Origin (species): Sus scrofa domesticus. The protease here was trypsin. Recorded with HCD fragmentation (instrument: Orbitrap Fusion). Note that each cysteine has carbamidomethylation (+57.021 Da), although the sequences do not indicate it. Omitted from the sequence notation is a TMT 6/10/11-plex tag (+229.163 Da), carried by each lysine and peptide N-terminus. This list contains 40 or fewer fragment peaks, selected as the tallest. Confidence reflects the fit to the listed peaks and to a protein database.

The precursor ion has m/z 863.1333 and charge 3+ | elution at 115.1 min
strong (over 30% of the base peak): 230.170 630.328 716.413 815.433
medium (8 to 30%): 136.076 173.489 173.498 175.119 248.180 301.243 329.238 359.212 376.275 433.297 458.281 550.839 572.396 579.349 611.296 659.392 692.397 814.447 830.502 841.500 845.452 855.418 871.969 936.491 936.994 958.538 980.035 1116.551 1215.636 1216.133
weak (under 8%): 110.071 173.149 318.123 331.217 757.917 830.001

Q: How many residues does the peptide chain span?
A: 18 amino acid residues.

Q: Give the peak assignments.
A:
376.275 y1
433.297 y2
659.392 y4
716.413 y5
845.452 y6
958.538 y7
329.238 b1
458.281 b2
630.328 b4
550.839 b6(2+)
579.349 b7(2+)
692.397 b9(2+)
757.917 b10(2+)
815.433 b11(2+)
871.969 b12(2+)
936.491 b13(2+)
301.243 a1
230.170 cleaved tag
936.994 b13(2+) M+1

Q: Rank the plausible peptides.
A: VEGDLKGPEMDIEGPEGK
Estimated confidence: secure

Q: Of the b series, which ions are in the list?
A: b1, b2, b4, b6, b7, b9, b10, b11, b12 and b13.

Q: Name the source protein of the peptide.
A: AHNAK nucleoprotein (AHNAK, A0ABB5UP96), residues 4466 to 4483; the same sequence is also encoded elsewhere (other genes: 12).

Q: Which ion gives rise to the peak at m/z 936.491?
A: m/z 936.491 is labelled b13(2+), which refers to the first 13 residues (VEGDLKGPEMDIE), charge 2+.

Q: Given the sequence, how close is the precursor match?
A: The computed m/z is 863.1346; the error is therefore -1.5 ppm.